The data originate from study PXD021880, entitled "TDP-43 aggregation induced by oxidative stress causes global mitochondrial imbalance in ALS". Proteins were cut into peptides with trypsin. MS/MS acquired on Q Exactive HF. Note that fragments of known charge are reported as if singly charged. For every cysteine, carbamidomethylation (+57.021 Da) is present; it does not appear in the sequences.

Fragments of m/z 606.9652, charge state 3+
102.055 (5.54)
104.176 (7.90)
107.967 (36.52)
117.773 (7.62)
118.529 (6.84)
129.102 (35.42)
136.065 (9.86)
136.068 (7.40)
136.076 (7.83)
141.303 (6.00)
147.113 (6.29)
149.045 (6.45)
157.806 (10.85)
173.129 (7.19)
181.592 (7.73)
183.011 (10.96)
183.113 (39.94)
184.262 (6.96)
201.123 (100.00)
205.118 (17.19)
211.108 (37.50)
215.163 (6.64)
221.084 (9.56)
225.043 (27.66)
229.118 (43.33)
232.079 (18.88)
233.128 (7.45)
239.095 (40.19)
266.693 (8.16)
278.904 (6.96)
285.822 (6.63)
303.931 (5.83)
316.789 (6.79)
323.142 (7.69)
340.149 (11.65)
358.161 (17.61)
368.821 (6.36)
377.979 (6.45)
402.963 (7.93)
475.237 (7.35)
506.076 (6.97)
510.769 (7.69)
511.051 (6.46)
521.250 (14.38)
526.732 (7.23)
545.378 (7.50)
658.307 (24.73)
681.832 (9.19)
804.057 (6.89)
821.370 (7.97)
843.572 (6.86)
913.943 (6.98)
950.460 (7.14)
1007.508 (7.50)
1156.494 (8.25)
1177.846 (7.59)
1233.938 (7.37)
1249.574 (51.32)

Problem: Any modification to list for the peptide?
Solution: No, none to report.

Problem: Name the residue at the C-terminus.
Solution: It is arginine (R).

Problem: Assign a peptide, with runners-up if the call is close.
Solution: EVEVIGGADKYHSVCR
Chance of being right: 0.99

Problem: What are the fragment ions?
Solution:
201.123 → a2
1249.574 → y11
229.118 → b2
211.108 → b2-H2O
658.307 → y5
358.161 → b3
521.250 → y4
340.149 → b3-H2O
681.832 → y12(2+)
821.370 → y6
136.076 → Y immonium
475.237 → y7(2+)
102.055 → a1

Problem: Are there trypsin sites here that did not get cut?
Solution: The number of missed sites is 1: after K10.

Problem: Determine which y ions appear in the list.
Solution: y4, y5, y6, y7, y11 and y12.

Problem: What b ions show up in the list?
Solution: b2 and b3.